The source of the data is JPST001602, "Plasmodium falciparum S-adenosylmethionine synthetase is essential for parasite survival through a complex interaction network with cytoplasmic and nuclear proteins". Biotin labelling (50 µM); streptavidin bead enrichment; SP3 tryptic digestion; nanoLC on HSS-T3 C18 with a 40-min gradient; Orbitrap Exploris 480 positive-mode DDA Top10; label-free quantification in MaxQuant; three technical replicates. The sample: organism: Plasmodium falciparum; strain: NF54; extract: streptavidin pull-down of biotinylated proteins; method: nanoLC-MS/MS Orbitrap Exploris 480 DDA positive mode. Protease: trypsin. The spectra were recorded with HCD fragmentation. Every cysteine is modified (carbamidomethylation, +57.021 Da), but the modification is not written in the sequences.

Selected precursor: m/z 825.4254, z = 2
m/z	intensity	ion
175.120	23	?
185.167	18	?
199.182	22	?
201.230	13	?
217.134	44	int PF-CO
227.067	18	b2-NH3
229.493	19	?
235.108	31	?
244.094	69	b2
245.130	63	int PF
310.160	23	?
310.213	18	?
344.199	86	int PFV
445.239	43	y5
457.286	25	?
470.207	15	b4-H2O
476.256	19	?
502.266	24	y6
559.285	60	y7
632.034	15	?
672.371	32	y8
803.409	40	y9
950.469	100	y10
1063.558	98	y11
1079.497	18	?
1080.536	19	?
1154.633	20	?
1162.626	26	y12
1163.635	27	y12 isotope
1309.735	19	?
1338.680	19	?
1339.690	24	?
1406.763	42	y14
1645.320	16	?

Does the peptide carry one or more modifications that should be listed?
Negative.

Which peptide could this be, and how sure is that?
DQPFVIFMLGGPGSGK - near certain